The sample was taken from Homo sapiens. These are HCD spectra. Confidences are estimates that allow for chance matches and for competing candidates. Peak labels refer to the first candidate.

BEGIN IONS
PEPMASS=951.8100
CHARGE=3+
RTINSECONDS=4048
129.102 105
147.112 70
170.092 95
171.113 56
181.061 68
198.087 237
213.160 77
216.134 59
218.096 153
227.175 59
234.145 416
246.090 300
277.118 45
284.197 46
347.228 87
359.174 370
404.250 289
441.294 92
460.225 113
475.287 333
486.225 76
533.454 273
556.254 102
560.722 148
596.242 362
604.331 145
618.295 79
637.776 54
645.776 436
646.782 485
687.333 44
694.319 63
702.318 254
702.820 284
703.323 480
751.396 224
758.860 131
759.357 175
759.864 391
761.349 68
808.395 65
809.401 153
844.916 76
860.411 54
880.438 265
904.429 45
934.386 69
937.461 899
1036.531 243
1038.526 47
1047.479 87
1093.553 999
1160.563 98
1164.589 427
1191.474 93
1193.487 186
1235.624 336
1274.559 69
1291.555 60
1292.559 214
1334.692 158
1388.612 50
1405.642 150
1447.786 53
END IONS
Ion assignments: 147.11 y1 | 234.15 y2 | 347.23 y3 | 404.25 y4 | 475.29 y5 | 604.33 y6 | 751.40 y7 | 880.44 y8 | 937.46 y9 | 1036.53 y10 | 1093.55 y11 | 1164.59 y12 | 1235.62 y13 | 1334.69 y14 | 1447.79 y15 | 129.10 y1-H2O | 216.13 y2-H2O | 460.23 y9-H2O++ | 1388.61 b13-H2O | 171.11 internal-AV | 213.16 internal-VL | 227.18 internal-LI | 277.12 internal-EF | 284.20 internal-AVL
Leading candidate: (ac)-M(ox)ITGTSQADC(cam)AVLIVAAGVGEFEAGISK - 90%
Modifications: acetylation on the N-terminus, oxidation on M1 and carbamidomethylation on C10 | Formula: C122H201N31O43S2 | Error: +5.1 ppm | Backbone bonds with an ion: 15 of 27 | Order not shown by the fragments: M1-L13